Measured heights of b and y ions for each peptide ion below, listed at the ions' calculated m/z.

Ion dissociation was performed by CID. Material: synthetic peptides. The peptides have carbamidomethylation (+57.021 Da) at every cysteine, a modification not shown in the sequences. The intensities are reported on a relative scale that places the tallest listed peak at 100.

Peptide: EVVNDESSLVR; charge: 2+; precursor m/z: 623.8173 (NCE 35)
175.119 4 y1
229.118 18 b2
274.187 39 y2
281.171 2 y5++
328.187 11 b3
345.693 1 y6++
387.271 25 y3
442.230 7 b4
460.228 20 y8++
474.303 46 y4
509.762 97 y9++
557.257 10 b5
559.296 7 y10++
561.336 77 y5
686.299 9 b6
690.378 52 y6
773.331 6 b7
805.405 62 y7
860.363 3 b8
919.448 100 y8
973.447 5 b9
1018.516 64 y9
1072.516 13 b10

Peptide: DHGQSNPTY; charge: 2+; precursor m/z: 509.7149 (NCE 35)
182.081 22 y1
253.093 2 b2
283.129 4 y2
320.128 2 b6++
368.654 5 b7++
380.182 61 y3
419.178 100 b8++
438.173 5 b4
494.225 4 y4
525.205 4 b5
581.257 2 y5
639.248 68 b6
736.301 4 b7
837.349 57 b8

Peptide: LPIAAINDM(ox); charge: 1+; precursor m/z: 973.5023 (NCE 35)
281.080 2 y2
324.228 7 b3
395.123 22 y3
466.302 74 b5
508.207 18 y4
579.244 100 y5
650.281 26 y6
693.429 33 b7
763.365 7 y7
808.456 94 b8
860.418 10 y8

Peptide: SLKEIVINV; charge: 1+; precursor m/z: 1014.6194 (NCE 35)
329.218 2 b3
458.261 7 b4
557.366 4 y5
571.345 19 b5
670.413 55 b6
686.408 2 y6
783.497 100 b7
814.503 7 y7
897.540 34 b8

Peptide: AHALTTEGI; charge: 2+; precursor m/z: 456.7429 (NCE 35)
132.102 5 y1
189.123 46 y2
209.103 2 b2
280.140 2 b3
318.166 11 y3
362.685 3 b7++
391.196 21 b8++
393.224 19 b4
419.214 24 y4
421.224 2 y8++
494.272 28 b5
520.261 18 y5
595.320 17 b6
633.345 1 y6
704.383 2 y7
724.362 100 b7
781.384 72 b8

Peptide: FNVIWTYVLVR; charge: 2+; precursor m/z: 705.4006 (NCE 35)
262.119 26 b2
274.187 8 y2
361.187 32 b3
387.271 10 y3
474.271 24 b4
486.340 11 y4
574.845 5 y9++
631.866 4 y10++
649.403 21 y5
660.350 28 b5
750.451 36 y6
761.398 5 b6
924.461 4 b7
936.530 100 y7
1023.530 6 b8
1049.614 44 y8
1136.614 9 b9
1148.683 12 y9
1235.682 6 b10

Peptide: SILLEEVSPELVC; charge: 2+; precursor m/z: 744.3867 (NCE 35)
278.117 4 y2
314.207 2 b3
391.201 2 y3
427.292 3 b4
556.334 20 b5
617.296 41 y5
685.377 7 b6
704.328 100 y6
784.445 52 b7
803.397 8 y7
871.477 21 b8
932.439 48 y8
1061.482 7 y9
1097.573 4 b10
1174.566 2 y10
1210.656 12 b11
1309.725 33 b12

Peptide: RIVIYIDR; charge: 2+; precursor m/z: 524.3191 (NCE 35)
175.119 55 y1
270.192 4 b2
290.146 4 y2
369.261 6 b3
389.727 4 y6++
403.230 17 y3
437.263 4 b7++
446.269 6 y7++
482.345 19 b4
566.293 8 y4
645.408 23 b5
679.377 9 y5
758.492 19 b6
778.446 19 y6
873.519 100 b7
891.530 28 y7

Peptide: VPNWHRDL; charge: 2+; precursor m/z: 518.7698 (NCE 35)
197.128 2 b2
311.171 1 b3
363.688 2 y5++
395.709 3 b6++
403.230 10 y3
420.709 13 y6++
453.222 14 b7++
469.236 100 y7++
497.251 4 b4
540.289 12 y4
634.310 3 b5
726.368 9 y5
840.411 10 y6
937.464 2 y7

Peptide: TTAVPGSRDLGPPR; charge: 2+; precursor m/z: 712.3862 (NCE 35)
274.140 3 b3
369.224 2 y3
373.208 1 b4
426.246 3 y4
526.286 9 y10++
539.330 100 y5
575.820 3 y11++
611.339 2 y12++
654.357 3 y6
770.416 2 b8
885.442 87 b9
998.527 2 b10
1051.564 6 y10
1055.548 4 b11

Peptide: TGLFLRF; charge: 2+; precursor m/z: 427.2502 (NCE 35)
159.076 15 b2
166.086 16 y1
272.160 44 b3
322.187 15 y2
344.711 19 b6++
348.216 27 y5++
419.229 29 b4
435.271 45 y3
532.313 7 b5
582.340 100 y4
688.414 21 b6
695.424 29 y5
752.445 4 y6